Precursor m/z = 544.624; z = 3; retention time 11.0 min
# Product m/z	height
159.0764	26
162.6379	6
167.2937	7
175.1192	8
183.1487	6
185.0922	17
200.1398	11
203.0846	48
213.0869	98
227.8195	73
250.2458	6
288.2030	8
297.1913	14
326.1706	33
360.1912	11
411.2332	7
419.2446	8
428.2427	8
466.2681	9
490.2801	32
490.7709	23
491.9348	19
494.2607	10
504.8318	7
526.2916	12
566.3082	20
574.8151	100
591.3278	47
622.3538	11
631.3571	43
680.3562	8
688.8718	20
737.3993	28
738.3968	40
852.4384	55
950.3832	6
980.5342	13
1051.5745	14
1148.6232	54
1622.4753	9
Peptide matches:
1. SAPDLPAKNFTAMLR | 99%
PTMs: none
Calculated mass: 1630.8501 Da
Bonds covered: 13 of 14
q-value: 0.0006
Stretches of unproven order: S1-A2
Matched peaks: 159.0764 = b2, 175.1192 = y1, 185.0922 = internal PD-CO, 200.1398 = internal AK, 203.0846 = internal AM, 213.0869 = internal PD, 288.2030 = y2, 297.1913 = internal PAK, 326.1706 = internal PDL, 411.2332 = internal PAKN, 419.2446 = y3, 490.2801 = y4, 490.7709 = y8 2+, 491.9348 = y13 3+, 494.2607 = internal PDLPA, 526.2916 = y9 2+, 566.3082 = y10-NH3 2+, 574.8151 = y10 2+, 591.3278 = y5, 622.3538 = y11-H2O 2+, 631.3571 = y11 2+, 680.3562 = y12-NH3 2+, 688.8718 = y12 2+, 737.3993 = y13 2+, 738.3968 = y6, 852.4384 = y7, 980.5342 = y8, 1051.5745 = y9, 1148.6232 = y10

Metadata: Proteolytic enzyme: trypsin. What were the spectra measured on? Orbitrap Exploris 240.